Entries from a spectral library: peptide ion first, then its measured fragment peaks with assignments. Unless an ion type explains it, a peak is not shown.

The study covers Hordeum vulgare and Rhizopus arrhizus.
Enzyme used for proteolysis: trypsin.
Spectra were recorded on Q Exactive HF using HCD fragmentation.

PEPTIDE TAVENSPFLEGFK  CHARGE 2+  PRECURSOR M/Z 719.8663
102.056	14	imm. E
120.081	18	imm. F
129.102	13	y1-H2O
145.097	54	a2
147.113	20	y1
173.093	100	b2
229.117	17	internal VE
272.161	19	b3
351.202	26	y3
593.333	19	y5
837.444	53	y7
924.481	24	y8
1167.571	30	y10
Confidence: high, 99%

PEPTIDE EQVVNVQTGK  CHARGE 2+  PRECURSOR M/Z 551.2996
84.045	45	imm. E-H2O
84.081	20	imm. K-NH3
102.055	36	a1
129.102	24	y1-H2O
204.134	29	y2
214.117	19	internal VN
240.097	100	b2-H2O
258.107	54	b2
305.183	33	y3
313.187	21	internal VVN
339.165	45	b3-H2O
416.212	27	y4-NH3
433.241	21	y4
532.305	24	y5
646.348	59	y6
745.417	60	y7
844.496	24	y8
Confidence: high, 99%

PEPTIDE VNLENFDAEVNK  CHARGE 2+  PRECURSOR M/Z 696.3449
120.081	12	imm. F
129.102	23	y1-H2O
147.112	14	y1
159.076	16	internal DA-CO
186.124	13	a2
187.071	12	internal DA
197.092	32	b2-NH3
200.138	24	internal NL-CO
214.118	100	b2
228.132	13	internal NL
261.156	28	y2
327.203	19	b3
360.224	14	y3
560.299	12	y5
657.330	10	y6-H2O
675.324	17	y6
822.391	21	y7
936.446	20	y8
1065.469	26	y9
1178.551	17	y10
Confidence: high, 99%

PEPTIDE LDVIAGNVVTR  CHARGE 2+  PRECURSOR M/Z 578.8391
86.097	100	imm. L/I
175.119	12	y1
201.123	30	a2
229.118	43	b2
328.188	19	b3
375.239	7	y3
645.371	24	y6
716.405	54	y7
829.491	27	y8
Confidence: high, 99%